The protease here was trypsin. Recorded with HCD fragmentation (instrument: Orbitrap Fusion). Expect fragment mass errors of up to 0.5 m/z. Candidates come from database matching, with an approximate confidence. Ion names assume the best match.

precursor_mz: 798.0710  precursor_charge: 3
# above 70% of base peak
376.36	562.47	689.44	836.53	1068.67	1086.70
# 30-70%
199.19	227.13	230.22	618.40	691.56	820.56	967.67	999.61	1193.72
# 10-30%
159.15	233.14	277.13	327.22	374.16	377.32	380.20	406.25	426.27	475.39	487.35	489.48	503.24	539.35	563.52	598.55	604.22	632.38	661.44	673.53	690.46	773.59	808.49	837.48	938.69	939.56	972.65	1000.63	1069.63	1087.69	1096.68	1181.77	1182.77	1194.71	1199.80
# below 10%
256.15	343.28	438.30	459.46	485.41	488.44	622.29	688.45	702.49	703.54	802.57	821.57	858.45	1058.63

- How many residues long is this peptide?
  Residue count: 15.

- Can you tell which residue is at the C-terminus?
  K (lysine).

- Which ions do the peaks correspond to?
  - 159.15: immonium W
- 376.36: y1
- 377.32: y1+i
- 459.46: a2
- 487.35: b2
- 488.44: b2+i
- 562.47: y2
- 563.52: y2+i
- 618.40: b3
- 661.44: a4
- 673.53: y3-H2O
- 689.44: b4
- 690.46: b4+i
- 691.56: y3
- 802.57: y4-H2O
- 808.49: a5
- 820.56: y4
- 821.57: y4+i
- 836.53: b5
- 837.48: b5+i
- 967.67: y5
- 999.61: b6
- 1000.63: b6+i
- 1086.70: b7
- 1087.69: b7+i
- 1096.68: y6
- 1193.72: y7
- 1194.71: y7+i
- 1199.80: b8

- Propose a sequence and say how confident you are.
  {"(+229.16)-QEMAFYSLPEFEEWK(+229.16)": "firm, 99%"}

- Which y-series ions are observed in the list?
  y1, y2, y3, y4, y5, y6 and y7.

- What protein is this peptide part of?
  DNA topoisomerase 2-alpha (TOP2A, P11388), residues 585 to 599.

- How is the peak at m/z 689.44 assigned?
  The peak at m/z 689.44 is assigned to b4, which represents the first 4 residues (QEMA), charge 1+.

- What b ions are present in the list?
  b2, b3, b4, b5, b6, b7 and b8.